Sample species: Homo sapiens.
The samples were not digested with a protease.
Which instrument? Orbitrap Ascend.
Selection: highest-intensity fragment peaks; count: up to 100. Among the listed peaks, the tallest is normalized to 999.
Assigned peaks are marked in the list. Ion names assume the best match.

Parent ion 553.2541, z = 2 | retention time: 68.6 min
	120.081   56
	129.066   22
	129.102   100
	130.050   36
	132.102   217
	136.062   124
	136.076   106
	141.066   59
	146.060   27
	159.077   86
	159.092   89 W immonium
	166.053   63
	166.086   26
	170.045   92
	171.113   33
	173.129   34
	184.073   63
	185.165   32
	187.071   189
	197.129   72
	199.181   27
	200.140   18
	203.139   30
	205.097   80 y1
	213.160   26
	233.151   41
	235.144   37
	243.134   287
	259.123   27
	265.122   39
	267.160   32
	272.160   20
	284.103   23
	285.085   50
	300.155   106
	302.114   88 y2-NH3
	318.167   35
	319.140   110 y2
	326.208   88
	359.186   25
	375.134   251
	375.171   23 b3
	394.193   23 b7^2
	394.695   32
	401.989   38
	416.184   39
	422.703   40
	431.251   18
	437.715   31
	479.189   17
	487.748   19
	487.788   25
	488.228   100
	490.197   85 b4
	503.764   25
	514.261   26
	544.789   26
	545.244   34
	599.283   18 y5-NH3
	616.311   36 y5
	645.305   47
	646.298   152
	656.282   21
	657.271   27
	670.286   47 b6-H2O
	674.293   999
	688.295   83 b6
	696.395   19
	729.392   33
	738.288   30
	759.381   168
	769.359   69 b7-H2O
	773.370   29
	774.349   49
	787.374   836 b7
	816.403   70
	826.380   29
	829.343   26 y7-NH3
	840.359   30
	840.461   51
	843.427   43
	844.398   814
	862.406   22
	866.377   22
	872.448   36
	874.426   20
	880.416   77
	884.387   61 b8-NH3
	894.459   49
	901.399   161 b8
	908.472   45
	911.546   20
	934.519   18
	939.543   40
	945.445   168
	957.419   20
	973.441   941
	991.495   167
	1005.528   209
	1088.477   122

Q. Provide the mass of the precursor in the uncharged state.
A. Mass (neutral) 1104.494 Da, computed as (m/z − 1.00728) × 2.

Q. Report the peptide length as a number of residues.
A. 9 residues in total.

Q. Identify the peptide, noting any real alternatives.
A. KMDDPTVNW (confidence 98%)

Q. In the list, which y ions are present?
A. y1, y2 and y5.

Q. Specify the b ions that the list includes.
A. b3, b4, b6, b7 and b8.

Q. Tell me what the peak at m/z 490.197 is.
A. Ion: b4. m/z: 490.197. Corresponds to the first 4 residues (KMDD), charge 1+.

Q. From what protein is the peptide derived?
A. Eukaryotic peptide chain release factor GTP-binding subunit ERF3B (GSPT2, Q8IYD1), residues 350 to 358; it is shared, with other genes numbering 1.